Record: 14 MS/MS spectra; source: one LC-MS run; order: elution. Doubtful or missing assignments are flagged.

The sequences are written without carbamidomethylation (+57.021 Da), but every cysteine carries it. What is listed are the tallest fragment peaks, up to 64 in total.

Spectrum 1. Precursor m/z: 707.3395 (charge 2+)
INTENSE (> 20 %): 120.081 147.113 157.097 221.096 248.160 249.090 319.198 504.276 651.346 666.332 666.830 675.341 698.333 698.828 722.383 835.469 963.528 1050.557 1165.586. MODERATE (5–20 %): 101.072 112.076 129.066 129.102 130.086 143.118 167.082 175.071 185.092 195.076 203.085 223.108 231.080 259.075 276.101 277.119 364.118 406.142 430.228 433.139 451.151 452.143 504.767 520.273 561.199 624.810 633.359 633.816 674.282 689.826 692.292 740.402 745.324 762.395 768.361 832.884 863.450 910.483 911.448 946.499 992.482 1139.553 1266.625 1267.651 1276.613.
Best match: M[+15.9949]TN[+0.9840]SQLAFGQATK
Certainty: 0.99
Molecular formula: C59H96N16O22S
Calculated mass: 1412.6606 Da
Stretches of unproven order: G9-Q10
Ion assignments: 101.07 imm Q; 120.08 imm F; 129.10 y1-18; 130.09 y1-17; 147.11 y1; 185.09 b2-64; 221.10 a2; 231.08 b2-18; 248.16 y2; 249.09 b2; 319.20 y3; 364.12 b3; 430.23 y4-17; 433.14 b4-18; 451.15 b4; 504.28 y5; 561.20 b5-18; 624.81 y12-18^2; 633.82 y12^2; 651.35 y6; 674.28 b6-18; 675.34 prec-64^2; 692.29 b6; 698.33 prec-18^2; 698.83 prec-17^2; 722.38 y7; 745.32 b7-18; 835.47 y8; 946.50 y9-17; 963.53 y9; 1050.56 y10; 1165.59 y11; 1266.63 y12

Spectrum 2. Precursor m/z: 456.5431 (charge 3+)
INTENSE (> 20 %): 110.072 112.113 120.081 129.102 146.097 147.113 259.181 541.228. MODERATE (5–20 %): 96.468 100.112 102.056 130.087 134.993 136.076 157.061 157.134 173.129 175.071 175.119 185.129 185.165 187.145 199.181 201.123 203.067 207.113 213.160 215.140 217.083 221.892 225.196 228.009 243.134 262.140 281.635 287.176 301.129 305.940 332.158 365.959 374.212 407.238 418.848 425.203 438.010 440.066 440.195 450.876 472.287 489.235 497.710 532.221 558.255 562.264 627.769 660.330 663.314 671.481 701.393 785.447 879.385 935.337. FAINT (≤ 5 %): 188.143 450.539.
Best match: [+26.0157]-LFSDSETHYDK
Certainty: 0.70
Competing matches: another sequence or form (prob. 0.30)
Ion assignments: 102.06 imm E; 110.07 imm H; 112.11 a1; 120.08 imm F; 129.10 y1-18; 130.09 y1-17; 136.08 imm Y; 147.11 y1; 175.07 internal-SD-28; 203.07 internal-SD; 217.08 internal-SE; 259.18 a2; 262.14 y2; 281.64 y4^2; 287.18 b2; 301.13 internal-HY; 332.16 y5^2; 374.21 b3; 425.20 y3; 440.20 y7^2; 450.54 prec-18^3; 450.88 prec-18^3 13C; 489.24 b4; 497.71 y8^2; 532.22 y9-18^2; 541.23 y9^2; 558.26 b5-18; 562.26 y4; 663.31 y5; 879.39 y7

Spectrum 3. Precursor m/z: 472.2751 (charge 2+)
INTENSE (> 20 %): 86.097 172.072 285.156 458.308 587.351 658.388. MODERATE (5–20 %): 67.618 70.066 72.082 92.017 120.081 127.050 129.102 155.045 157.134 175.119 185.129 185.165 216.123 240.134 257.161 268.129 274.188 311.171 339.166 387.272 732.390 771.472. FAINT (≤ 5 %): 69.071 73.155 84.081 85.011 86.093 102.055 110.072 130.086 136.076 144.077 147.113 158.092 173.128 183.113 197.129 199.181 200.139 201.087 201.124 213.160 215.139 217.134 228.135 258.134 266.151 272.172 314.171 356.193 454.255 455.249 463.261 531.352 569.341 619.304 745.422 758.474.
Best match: GNIAEALVR via the M+1 peak
Certainty: 0.99
Molecular formula: C40H71N13O13
Calculated mass: 941.5294 Da
Stretches of unproven order: G1-N2
Ion assignments: 72.08 imm V; 86.10 imm L/I; 102.06 imm E; 144.08 a2; 155.05 b2-17; 157.13 internal-IA-28; 158.09 y1-17; 172.07 b2; 175.12 y1; 185.13 internal-IA; 185.17 internal-LV-28; 200.14 internal-NI-28; 201.09 internal-AE; 213.16 internal-LV; 228.14 internal-NI; 257.16 a3; 268.13 b3-17; 274.19 y2; 285.16 b3; 314.17 internal-IAE; 339.17 b4-17; 356.19 b4; 387.27 y3; 458.31 y4; 463.26 prec-17^2; 569.34 y5-18; 587.35 y5; 658.39 y6; 771.47 y7

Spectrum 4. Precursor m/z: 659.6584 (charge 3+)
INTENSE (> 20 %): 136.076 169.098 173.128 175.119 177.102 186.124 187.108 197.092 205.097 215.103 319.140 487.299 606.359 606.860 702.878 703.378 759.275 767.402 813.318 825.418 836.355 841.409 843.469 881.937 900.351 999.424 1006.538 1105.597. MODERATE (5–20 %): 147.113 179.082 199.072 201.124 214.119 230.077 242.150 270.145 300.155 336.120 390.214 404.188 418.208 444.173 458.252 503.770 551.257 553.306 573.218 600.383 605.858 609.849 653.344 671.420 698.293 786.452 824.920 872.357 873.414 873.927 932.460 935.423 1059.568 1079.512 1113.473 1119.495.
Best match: [+42.0106]-ATNDEGEIVYGDAIPSRK
Certainty: 0.85
Competing matches: another sequence or form (prob. 0.15)
Molecular formula: C84H133N23O32
Calculated mass: 1975.9487 Da
Stretches of unproven order: G6-E7, P15-R17
Ion assignments: 136.08 imm Y; 147.11 y1; 187.11 a2; 197.09 b2-18; 215.10 b2; 230.08 internal-ND; 300.16 internal-GEI; 336.12 internal-YGD; 444.17 b4; 487.30 y4; 503.77 y9^2; 553.31 y10^2; 573.22 b5; 600.38 y5; 609.85 y11^2; 671.42 y6; 702.88 y13^2; 703.38 y13^2 13C; 759.28 b7; 767.40 y14^2; 786.45 y7; 824.92 y15^2; 825.42 y15^2 13C; 843.47 y8; 872.36 b8; 873.41 y16-17^2; 881.94 y16^2; 932.46 y17^2; 1006.54 y9; 1105.60 y10

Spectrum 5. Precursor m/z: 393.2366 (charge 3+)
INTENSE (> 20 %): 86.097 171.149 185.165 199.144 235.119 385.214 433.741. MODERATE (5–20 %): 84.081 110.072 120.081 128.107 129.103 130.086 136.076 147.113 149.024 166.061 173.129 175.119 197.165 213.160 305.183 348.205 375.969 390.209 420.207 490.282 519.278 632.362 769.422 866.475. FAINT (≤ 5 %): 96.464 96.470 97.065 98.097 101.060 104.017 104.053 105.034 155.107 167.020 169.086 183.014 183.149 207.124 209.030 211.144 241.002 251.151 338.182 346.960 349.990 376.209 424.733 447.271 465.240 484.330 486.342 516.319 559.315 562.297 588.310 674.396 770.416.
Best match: VVIPHLVN[+0.9840]GTK
Certainty: 0.99
Molecular formula: C54H92N14O15
Calculated mass: 1176.6867 Da
Stretches of unproven order: G9-T10
Ion assignments: 84.08 imm K-17; 86.10 imm L/I; 110.07 imm H; 129.10 y1-18; 130.09 y1-17; 147.11 y1; 171.15 a2; 183.15 internal-IP-28; 185.17 internal-VI-28; 199.14 b2; 207.12 internal-PH-28; 211.14 internal-IP; 213.16 internal-VI; 235.12 internal-PH; 251.15 internal-HL; 305.18 y3; 348.21 internal-IPH; 376.21 y7-18^2; 385.21 y7^2; 420.21 y4; 424.73 y8-18^2; 433.74 y8^2; 447.27 internal-VIPH; 490.28 y9^2; 519.28 y5; 562.30 internal-PHLVN[+0.9840]; 632.36 y6; 769.42 y7; 866.48 y8

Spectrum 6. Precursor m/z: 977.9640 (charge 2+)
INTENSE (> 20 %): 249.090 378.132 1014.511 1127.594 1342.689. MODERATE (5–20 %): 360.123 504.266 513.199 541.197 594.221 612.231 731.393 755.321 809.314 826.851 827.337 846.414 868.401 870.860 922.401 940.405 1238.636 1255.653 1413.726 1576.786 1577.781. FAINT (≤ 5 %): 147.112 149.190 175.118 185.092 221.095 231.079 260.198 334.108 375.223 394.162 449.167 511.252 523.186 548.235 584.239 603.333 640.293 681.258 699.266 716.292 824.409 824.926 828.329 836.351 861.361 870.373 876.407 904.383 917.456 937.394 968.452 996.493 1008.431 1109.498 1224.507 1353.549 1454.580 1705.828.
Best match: M[+15.9949]TEYASQLPADQVEDIK via the M+1 peak
Certainty: 0.99
Molecular formula: C83H132N20O32S
Calculated mass: 1952.9037 Da
Stretches of unproven order: M1-T2
Ion assignments: 147.11 y1; 185.09 b2-64; 221.10 a2; 231.08 b2-18; 249.09 b2; 260.20 y2; 360.12 b3-18; 375.22 y3; 378.13 b3; 394.16 internal-TEY; 504.27 y4; 511.25 internal-PADQV; 513.20 a4; 523.19 b4-18; 541.20 b4; 548.24 b5-64; 584.24 a5; 594.22 b5-18; 603.33 y5; 612.23 b5; 640.29 internal-PADQVE; 681.26 b6-18; 699.27 b6; 731.39 y6; 809.31 b7-18; 846.41 y7; 876.41 b8-64; 917.46 y8; 922.40 b8-18; 940.41 b8; 968.45 prec-18^2; 996.49 y9-18; 1014.51 y9; 1127.59 y10; 1238.64 y11-17; 1255.65 y11; 1342.69 y12; 1413.73 y13; 1576.79 y14; 1577.78 y14 13C; 1705.83 y15

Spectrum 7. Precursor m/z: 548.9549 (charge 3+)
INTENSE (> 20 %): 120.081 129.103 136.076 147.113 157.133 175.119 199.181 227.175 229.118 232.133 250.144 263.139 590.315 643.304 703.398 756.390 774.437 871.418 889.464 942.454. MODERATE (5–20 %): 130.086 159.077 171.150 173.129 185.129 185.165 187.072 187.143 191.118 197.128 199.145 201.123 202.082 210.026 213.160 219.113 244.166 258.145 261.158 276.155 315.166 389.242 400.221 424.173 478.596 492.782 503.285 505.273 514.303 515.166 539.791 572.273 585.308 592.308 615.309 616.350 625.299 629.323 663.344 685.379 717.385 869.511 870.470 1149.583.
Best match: KGDVN[+0.9840]GALDALSNLEK
Certainty: 0.95
Molecular formula: C69H117N19O27
Calculated mass: 1643.8366 Da
Stretches of unproven order: K1-V4, N5-G6
Ion assignments: 129.10 y1-18; 130.09 y1-17; 147.11 y1; 157.13 internal-AL-28; 159.08 internal-DA-28; 173.13 internal-LS-28; 185.13 internal-AL; 187.07 internal-DA; 201.12 internal-LS; 202.08 internal-SN; 229.12 internal-LD; 258.15 y2-18; 276.16 y2; 315.17 internal-LSN; 389.24 y3; 400.22 b4; 503.29 y4; 572.27 b6; 590.32 y5; 615.31 a7; 625.30 b7-18; 643.30 b7; 703.40 y6; 756.39 b8; 774.44 y7; 871.42 b9; 889.46 y8; 942.45 b10

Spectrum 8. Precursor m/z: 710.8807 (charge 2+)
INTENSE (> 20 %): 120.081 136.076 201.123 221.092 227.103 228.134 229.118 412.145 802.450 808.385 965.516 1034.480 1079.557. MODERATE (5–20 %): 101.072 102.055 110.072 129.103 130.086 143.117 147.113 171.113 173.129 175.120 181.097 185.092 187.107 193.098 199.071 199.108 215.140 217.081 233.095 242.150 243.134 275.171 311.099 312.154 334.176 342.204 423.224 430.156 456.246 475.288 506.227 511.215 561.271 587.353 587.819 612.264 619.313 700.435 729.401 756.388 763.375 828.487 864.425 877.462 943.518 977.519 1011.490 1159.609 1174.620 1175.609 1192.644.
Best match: ESLLFTPM[+15.9949]PLQK via the M+1 peak
Certainty: 0.40
Competing matches: ESLLFTP[+15.9949]MPLQK via the M+1 peak (prob. 0.15); ESLLFTPMP[+15.9949]LQK via the M+1 peak (prob. 0.15); another sequence or form (prob. 0.30)
The peaks do not settle the modification site.
Ion assignments, taking the likeliest candidate: 101.07 imm Q; 102.06 a1; 120.08 imm F; 129.10 y1-18; 130.09 y1-17; 147.11 y1; 199.07 b2-18; 217.08 b2; 275.17 y2; 312.15 b3-18; 729.40 y6; 977.52 y8

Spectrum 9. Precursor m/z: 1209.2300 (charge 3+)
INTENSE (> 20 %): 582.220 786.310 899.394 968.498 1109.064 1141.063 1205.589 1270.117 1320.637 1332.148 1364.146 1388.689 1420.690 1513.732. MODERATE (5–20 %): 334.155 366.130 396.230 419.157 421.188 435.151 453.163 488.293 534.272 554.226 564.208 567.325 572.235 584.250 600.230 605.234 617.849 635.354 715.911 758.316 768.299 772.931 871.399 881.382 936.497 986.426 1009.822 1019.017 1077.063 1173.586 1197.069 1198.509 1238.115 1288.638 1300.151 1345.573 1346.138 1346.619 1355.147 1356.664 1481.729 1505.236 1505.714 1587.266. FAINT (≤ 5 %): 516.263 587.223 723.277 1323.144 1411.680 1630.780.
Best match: SDYSFWLSTEEPM[+15.9949]TPM[+15.9949]M[+15.9949]NPVTGTAIRPYISR
Certainty: 0.25
Competing matches: SDYSFWLSTEEPM[+15.9949]TP[+15.9949]M[+15.9949]MNPVTGTAIRPYISR (prob. 0.10); SDYSFWLSTEEP[+15.9949]MTPM[+15.9949]M[+15.9949]NPVTGTAIRPYISR (prob. 0.10); SDYSFWLSTEEPM[+15.9949]TP[+15.9949]MM[+15.9949]NPVTGTAIRPYISR (prob. 0.10); another sequence or form (prob. 0.45)
The peaks do not settle the modification site.
Ion assignments, taking the likeliest candidate: 334.16 internal-FW; 366.13 b3; 396.23 y6^2; 421.19 internal-SFW; 435.15 b4-18; 453.16 b4; 488.29 y8^2; 534.27 internal-SFWL; 567.33 y10^2; 572.24 a5; 582.22 b5-18; 584.25 internal-YSFW; 600.23 b5; 617.85 y11^2; 635.35 y5; 715.91 y13^2; 758.32 a6; 768.30 b6-18; 772.93 y14^2; 786.31 b6; 871.40 a7; 881.38 b7-18; 899.39 b7; 936.50 y17-64^2; 968.50 y17^2; 986.43 b8; 1019.02 y18^2; 1109.06 y20-64^2; 1141.06 y20^2; 1173.59 y21-64^2; 1197.07 y21-17^2; 1198.51 b10-18; 1205.59 y21^2; 1238.12 y22-64^2; 1270.12 y22^2; 1288.64 y23-64^2; 1320.64 y23^2; 1332.15 y24-64^2; 1345.57 b11; 1355.15 y24-18^2; 1364.15 y24^2; 1388.69 y25-64^2; 1411.68 y25-18^2; 1420.69 y25^2; 1481.73 y26-64^2; 1513.73 y26^2; 1587.27 y27^2; 1630.78 y28^2

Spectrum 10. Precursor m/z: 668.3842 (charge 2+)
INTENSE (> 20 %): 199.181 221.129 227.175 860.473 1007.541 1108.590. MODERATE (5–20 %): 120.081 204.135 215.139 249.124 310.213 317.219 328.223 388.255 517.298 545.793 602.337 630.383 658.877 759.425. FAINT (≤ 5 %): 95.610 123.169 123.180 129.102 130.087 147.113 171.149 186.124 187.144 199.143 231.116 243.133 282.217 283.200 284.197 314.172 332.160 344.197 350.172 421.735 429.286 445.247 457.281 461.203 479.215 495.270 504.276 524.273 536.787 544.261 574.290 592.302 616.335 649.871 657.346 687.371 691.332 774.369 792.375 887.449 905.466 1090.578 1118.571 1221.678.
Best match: LLTFTELEALGK via the M+1 peak
Certainty: 0.99
Molecular formula: C62H103N13O19
Calculated mass: 1333.7493 Da
Stretches of unproven order: none
Ion assignments: 120.08 imm F; 129.10 y1-18; 130.09 y1-17; 147.11 y1; 186.12 y2-18; 187.14 internal-LT-28; 199.18 a2; 204.14 y2; 215.14 internal-LT; 221.13 internal-TF-28; 227.18 b2; 243.13 internal-EL; 249.12 internal-TF; 310.21 b3-18; 314.17 internal-LEA; 317.22 y3; 328.22 b3; 332.16 internal-TFT-18; 350.17 internal-TFT; 388.26 y4; 421.74 y8-18^2; 457.28 b4-18; 479.22 internal-TFTE; 495.27 y9-18^2; 504.28 y9^2; 517.30 y5; 545.79 y10-18^2; 602.34 y11-18^2; 630.38 y6; 658.88 prec-18^2; 687.37 b6-18; 759.43 y7; 860.47 y8; 1007.54 y9; 1090.58 y10-18; 1108.59 y10; 1221.68 y11

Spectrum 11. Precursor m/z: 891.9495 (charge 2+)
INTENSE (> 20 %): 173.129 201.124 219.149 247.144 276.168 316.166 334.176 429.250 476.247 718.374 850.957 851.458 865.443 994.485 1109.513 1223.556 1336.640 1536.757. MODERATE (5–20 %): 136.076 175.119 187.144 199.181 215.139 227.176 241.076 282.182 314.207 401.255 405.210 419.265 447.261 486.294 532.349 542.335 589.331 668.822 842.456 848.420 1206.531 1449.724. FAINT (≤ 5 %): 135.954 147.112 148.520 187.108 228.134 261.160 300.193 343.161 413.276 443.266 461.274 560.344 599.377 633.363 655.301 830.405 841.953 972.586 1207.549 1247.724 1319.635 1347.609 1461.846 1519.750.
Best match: FVSILNDEFELAETR
Certainty: 0.75
Competing matches: another sequence or form (prob. 0.25)
Ion assignments: 173.13 internal-SI-28; 175.12 y1; 187.11 internal-VS; 199.18 internal-IL-28; 201.12 internal-SI; 219.15 a2; 227.18 internal-IL; 228.13 internal-LN; 247.14 b2; 276.17 y2; 282.18 internal-VSI-18; 300.19 internal-VSI; 314.21 internal-SIL; 316.17 b3-18; 334.18 b3; 343.16 internal-LND; 405.21 y3; 413.28 internal-VSIL; 419.27 a4; 429.25 b4-18; 447.26 b4; 476.25 y4; 532.35 a5; 542.34 b5-18; 560.34 b5; 589.33 y5; 668.82 y11^2; 718.37 y6; 848.42 y7-17; 865.44 y7; 994.49 y8; 1109.51 y9; 1206.53 y10-17; 1223.56 y10; 1336.64 y11; 1449.72 y12; 1536.76 y13

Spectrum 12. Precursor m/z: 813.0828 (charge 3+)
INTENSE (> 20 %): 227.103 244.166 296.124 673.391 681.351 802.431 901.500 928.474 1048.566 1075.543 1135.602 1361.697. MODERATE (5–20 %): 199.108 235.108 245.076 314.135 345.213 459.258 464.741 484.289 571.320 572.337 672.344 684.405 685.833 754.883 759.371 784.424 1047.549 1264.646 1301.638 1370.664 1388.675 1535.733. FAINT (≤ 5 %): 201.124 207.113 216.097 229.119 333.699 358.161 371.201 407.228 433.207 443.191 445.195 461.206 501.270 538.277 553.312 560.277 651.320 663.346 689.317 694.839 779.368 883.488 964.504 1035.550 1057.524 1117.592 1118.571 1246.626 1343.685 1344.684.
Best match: RDVLSLEDFPESFVETINTPK via the M+1 peak
Certainty: 0.99
Molecular formula: C109H170N26O37
Calculated mass: 2435.2220 Da
Stretches of unproven order: R1-V3, P20-K21
Ion assignments: 199.11 internal-TP; 201.12 internal-LS; 207.11 internal-SF-28; 216.10 internal-NT; 227.10 internal-PE; 229.12 internal-VE; 235.11 internal-SF; 244.17 y2; 245.08 internal-ED; 296.12 internal-PES-18; 314.14 internal-PES; 333.70 b6-18^2; 345.21 y3; 358.16 internal-LED; 371.20 b3; 407.23 b7^2; 445.20 internal-SLED; 459.26 y4; 461.21 internal-FPES; 464.74 b8^2; 484.29 b4; 538.28 b9^2; 553.31 b5-18; 571.32 b5; 572.34 y5; 651.32 b11^2; 672.34 y12-18^2; 673.39 y6; 681.35 y12^2; 684.41 b6; 685.83 b12-18^2; 689.32 internal-PESFVE; 694.84 b12^2; 754.88 y13^2; 759.37 b13-18^2; 784.42 y7-18; 802.43 y7; 883.49 y8-18; 901.50 y8; 928.47 b8; 1047.55 a9; 1048.57 y9; 1057.52 b9-18; 1075.54 b9; 1117.59 y10-18; 1118.57 y10-17; 1135.60 y10; 1246.63 y11-18; 1264.65 y11; 1301.64 b11; 1343.69 y12-18; 1344.68 y12-18 13C; 1361.70 y12; 1370.66 b12-18; 1388.68 b12; 1535.73 b13

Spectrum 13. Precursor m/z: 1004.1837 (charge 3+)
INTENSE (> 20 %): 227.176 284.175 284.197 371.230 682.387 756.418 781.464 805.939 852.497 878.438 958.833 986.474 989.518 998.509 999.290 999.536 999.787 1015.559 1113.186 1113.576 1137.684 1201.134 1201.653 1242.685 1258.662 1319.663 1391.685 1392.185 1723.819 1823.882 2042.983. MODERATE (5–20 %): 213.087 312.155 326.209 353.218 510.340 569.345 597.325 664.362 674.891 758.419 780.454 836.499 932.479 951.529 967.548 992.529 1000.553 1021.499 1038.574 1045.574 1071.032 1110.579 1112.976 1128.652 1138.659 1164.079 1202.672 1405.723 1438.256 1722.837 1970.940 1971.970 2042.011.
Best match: LLGSPDVSVVAFTSDDYNIYAVGDLLHK via the M+2 peak
Certainty: 0.99
Molecular formula: C137H210N32O44
Calculated mass: 3007.5179 Da
Stretches of unproven order: P5-V7, S8-V9, S14-Y17, V22-D24, H27-K28
Ion assignments: 213.09 internal-PD; 227.18 b2; 284.18 y2; 284.20 b3; 312.16 internal-PDV; 353.22 b4-18; 371.23 b4; 510.34 y4; 597.33 internal-PDVSVV; 664.36 b7-18; 682.39 b7; 781.46 y7; 852.50 y8; 967.55 b10; 1015.56 y9; 1021.50 y18^2; 1038.57 b11; 1071.03 y19^2; 1128.65 y10; 1164.08 y21^2; 1242.69 y11; 1319.66 y24^2; 1391.69 y26^2; 1392.19 y26^2 13C; 1722.84 y15; 1823.88 y16; 1970.94 y17; 2042.01 y18

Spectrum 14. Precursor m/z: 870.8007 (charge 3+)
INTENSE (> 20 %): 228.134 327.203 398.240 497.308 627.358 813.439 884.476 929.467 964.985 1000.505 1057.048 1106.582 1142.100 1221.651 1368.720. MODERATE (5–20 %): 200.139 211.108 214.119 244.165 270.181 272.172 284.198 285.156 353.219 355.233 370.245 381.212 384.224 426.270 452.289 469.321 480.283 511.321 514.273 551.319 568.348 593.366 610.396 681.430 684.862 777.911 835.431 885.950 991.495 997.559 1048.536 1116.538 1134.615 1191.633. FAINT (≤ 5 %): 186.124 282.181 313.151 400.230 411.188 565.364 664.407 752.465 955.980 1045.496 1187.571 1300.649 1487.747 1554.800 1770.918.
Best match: LNVAVLAASTDSVFSHLAWINQPR via the M+1 peak
Certainty: 0.98
Molecular formula: C118H185N33O34
Calculated mass: 2608.3762 Da
Stretches of unproven order: L1-N2, S12-V13, P23-R24
Ion assignments: 186.12 internal-NV-28; 200.14 a2; 211.11 b2-17; 214.12 internal-NV; 228.13 b2; 270.18 internal-VAV; 272.17 y2; 284.20 internal-AVL; 285.16 internal-NVA; 327.20 b3; 355.23 internal-AVLA; 370.25 a4; 381.21 b4-17; 384.22 internal-NVAV; 398.24 b4; 400.23 y3; 480.28 b5-17; 497.31 b5; 514.27 y4; 593.37 b6-17; 610.40 b6; 627.36 y5; 664.41 b7-17; 681.43 b7; 684.86 y11^2; 752.47 b8; 777.91 y13^2; 813.44 y6; 835.43 y14^2; 884.48 y7; 885.95 y15^2; 929.47 y16^2; 955.98 y17-18^2; 964.99 y17^2; 991.50 y18-18^2; 997.56 y8; 1000.51 y18^2; 1048.54 y19-17^2; 1057.05 y19^2; 1106.58 y20^2; 1134.62 y9; 1142.10 y21^2; 1191.63 y22^2; 1221.65 y10; 1368.72 y11

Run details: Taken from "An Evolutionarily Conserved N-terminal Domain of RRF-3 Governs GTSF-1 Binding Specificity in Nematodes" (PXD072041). Organisms in this study: Caenorhabditis briggsae and Pristionchus pacificus. The study tests whether the nematode GTSF-1 binds the RNA-dependent RNA polymerase RRF-3, rather than PIWI, across nematode species, and maps the binding domain. Immunoprecipitation with mass spectrometry of GTSF-1 from gravid adult lysates of C. briggsae and P. pacificus was compared with rabbit IgG control pull-downs or gtsf-1 deletion animals, with 4 biological replicates. Conditions of this sample: material: whole animals (gravid adults); genotype: wild type; treatment: IgG control (rabbit IgG); time: adult; extract: immunoprecipitation. The digest was prepared with trypsin. Mass spectrometer Q Exactive Plus, fragmentation HCD.